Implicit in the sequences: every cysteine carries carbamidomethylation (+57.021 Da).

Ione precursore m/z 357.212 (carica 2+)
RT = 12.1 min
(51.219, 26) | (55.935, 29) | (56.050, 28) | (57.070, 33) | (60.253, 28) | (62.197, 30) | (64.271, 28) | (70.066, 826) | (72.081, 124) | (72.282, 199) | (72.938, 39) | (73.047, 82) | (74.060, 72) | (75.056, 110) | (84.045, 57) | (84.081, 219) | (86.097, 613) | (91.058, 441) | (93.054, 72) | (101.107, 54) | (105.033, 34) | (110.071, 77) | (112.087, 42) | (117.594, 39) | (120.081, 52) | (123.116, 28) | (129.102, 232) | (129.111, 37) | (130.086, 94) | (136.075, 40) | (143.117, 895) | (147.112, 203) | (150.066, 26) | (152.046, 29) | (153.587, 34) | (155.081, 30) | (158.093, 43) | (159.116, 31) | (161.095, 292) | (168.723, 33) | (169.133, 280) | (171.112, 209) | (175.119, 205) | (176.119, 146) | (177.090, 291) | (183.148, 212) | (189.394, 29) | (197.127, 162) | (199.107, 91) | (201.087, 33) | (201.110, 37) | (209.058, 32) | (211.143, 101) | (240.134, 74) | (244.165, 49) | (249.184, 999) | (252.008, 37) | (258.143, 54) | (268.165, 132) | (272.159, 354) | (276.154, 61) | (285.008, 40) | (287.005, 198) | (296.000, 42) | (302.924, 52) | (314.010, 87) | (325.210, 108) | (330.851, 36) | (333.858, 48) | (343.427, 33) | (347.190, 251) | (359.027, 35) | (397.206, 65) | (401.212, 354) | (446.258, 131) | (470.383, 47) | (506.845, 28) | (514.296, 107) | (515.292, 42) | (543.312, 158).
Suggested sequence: GIPVAEK
Match probability: 0.98
Also possible: -
Modified residues: none
Elemental formula: C32H56N8O10
Matched intensity: 44%
Cleavages seen: 5 of 6
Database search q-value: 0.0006
From protein: Uncharacterized protein (NITMOv2_0736, A0A0K2G984)
Protein's organism: Nitrospira moscoviensis
Precursor neutral mass: 712.409 Da
Residues the ladder does not order: G1-I2
What each peak is:
ion	m/z
imm. P	70.07
imm. V	72.08
imm. E-H2O	84.05
imm. K-NH3	84.08
imm. L/I	86.10
imm. K	101.11
y1-H2O	129.10
y1-NH3	130.09
a2	143.12
y1	147.11
b2	171.11
y2-H2O	258.14
b3	268.17
y5 2+	272.16
y2	276.15
y3	347.19
int. PVAE	397.21
y4	446.26
y5	543.31

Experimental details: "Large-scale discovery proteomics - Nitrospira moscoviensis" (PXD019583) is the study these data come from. This one is from Nitrospira moscoviensis. Conditions of this sample: run type: fraction series; strain: M-1; genome: NZ_CP011801.1; material: cells; medium: NOB mineral salts medium with nitrite; setting: membrane bioreactor, steady state; extract: soluble protein fraction, high pH reversed-phase fractionated; fraction: high pH fraction 8. Proteolysis was carried out with trypsin. For these measurements the instrument was Q Exactive.